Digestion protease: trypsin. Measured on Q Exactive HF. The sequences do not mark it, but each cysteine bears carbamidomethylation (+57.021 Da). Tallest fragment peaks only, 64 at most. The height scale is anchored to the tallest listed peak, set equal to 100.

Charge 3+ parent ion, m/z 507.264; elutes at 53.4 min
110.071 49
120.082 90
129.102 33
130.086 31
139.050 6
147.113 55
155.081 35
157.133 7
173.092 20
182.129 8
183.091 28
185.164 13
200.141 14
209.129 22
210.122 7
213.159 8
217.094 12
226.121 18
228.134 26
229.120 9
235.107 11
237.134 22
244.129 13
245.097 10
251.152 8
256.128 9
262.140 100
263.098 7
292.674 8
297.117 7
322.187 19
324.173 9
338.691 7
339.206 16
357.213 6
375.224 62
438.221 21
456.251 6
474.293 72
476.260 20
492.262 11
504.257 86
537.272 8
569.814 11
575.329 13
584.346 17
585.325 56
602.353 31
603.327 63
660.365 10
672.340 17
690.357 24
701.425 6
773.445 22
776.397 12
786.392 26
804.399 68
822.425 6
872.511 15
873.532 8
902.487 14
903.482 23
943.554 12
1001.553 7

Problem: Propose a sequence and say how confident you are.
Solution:
* FDENAAVIIREDK - 99%

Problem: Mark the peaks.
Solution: [(147.113, "y1"), (262.140, "y2"), (660.365, "y5"), (773.445, "y6"), (872.511, "y7"), (943.554, "y8"), (263.098, "b2"), (129.102, "y1-H2O"), (130.086, "y1-NH3"), (244.129, "y2-H2O"), (245.097, "b2-H2O"), (235.107, "a2"), (120.082, "imm F")]

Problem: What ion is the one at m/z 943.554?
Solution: m/z 943.554 is labelled y8, which refers to the last 8 residues (AVIIREDK), charge 1+.

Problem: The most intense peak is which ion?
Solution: The peak at m/z 262.140 is assigned to y2, which represents the last 2 residues (DK), charge 1+.

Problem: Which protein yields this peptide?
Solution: Large ribosomal subunit protein uL14 (rplN, P0A473), residues 79 to 91.